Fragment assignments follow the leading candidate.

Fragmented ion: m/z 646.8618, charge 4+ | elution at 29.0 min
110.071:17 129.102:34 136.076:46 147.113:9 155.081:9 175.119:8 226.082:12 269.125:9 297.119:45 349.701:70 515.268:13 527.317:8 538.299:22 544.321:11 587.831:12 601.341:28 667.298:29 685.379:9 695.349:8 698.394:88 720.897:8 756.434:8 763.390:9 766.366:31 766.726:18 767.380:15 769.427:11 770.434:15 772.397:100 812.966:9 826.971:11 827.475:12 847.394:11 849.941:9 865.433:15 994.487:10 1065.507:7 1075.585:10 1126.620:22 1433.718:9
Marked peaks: 136.076 [immonium Y]; 175.119 [y1]; 269.125 [internal PGN]; 349.701 [y7++]; 544.321 [y5]; 601.341 [y6]; 685.379 [b12++]; 698.394 [y7]; 720.897 [b13++]; 769.427 [y8]; 770.434 [b14++]; 826.971 [b15++]; 827.475 [b15++ iso1]; 1126.620 [b10]
First choice: ASLTIREQNLKDAVLYAPGNGVVR [0.90]
Calculated monoisotopic mass: 2583.4133 Da | Explained intensity: 42% | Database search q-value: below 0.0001 | From protein: Secretion protein HlyD family protein (Amuc_1382, B2UKT3) | Protein positions: 192-215 | Taxon: Akkermansia muciniphila | Residues whose order the peaks leave open: A1-L10, K11-D12, N20-V23
Likely co-fragmented peptide: IQHKPGTLAEVVNCFQR, 3+, precursor 647.35. Ions: 667.298 [y5]; 766.366 [y6]; 865.433 [y7]; 1075.585 [b10]; 1433.718 [y13]

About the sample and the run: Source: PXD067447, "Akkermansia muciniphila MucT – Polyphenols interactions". The sample material stems from Akkermansia muciniphila ATCC BAA-835. Sample details: strain: MucT (ATCC BAA-835); material: cells; medium: basal medium; treatment: vehicle control; time: 21 h. Cleavage enzyme: trypsin. Instrument and fragmentation method: Orbitrap Exploris 480, HCD.